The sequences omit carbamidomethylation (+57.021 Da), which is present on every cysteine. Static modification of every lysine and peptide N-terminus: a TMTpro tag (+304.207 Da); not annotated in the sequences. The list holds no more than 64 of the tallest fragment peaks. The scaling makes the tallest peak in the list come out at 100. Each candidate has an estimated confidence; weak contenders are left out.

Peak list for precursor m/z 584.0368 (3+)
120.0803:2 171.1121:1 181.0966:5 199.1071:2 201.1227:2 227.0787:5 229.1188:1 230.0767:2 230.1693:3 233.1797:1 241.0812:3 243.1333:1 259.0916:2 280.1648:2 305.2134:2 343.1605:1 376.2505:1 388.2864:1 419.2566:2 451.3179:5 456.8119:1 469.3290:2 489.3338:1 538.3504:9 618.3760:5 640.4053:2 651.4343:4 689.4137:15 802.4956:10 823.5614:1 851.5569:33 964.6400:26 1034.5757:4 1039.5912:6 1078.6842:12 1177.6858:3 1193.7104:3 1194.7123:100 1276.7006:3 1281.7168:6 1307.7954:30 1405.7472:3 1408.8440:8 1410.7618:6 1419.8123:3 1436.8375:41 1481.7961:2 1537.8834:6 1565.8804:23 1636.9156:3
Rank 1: AIEALPTVLSK - very strong, 99%
Modified residues: only the fixed ones; Monoisotopic mass: 1749.0897 Da; Error: -0.7 ppm; Matched intensity: 21%; Observed mass: 1749.089 Da; Peptide ends: one end was not made by the enzyme
Interpreted peaks:
mz,ion
305.2134,tag ion
376.2505,b1
451.3179,y1
489.3338,b2
538.3504,y2
618.3760,b3
651.4343,y3
689.4137,b4
802.4956,b5
851.5569,y5

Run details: Proteins were subjected to digestion with trypsin. Data were collected on Orbitrap Exploris 480. Note that fragments of known charge are reported as if singly charged.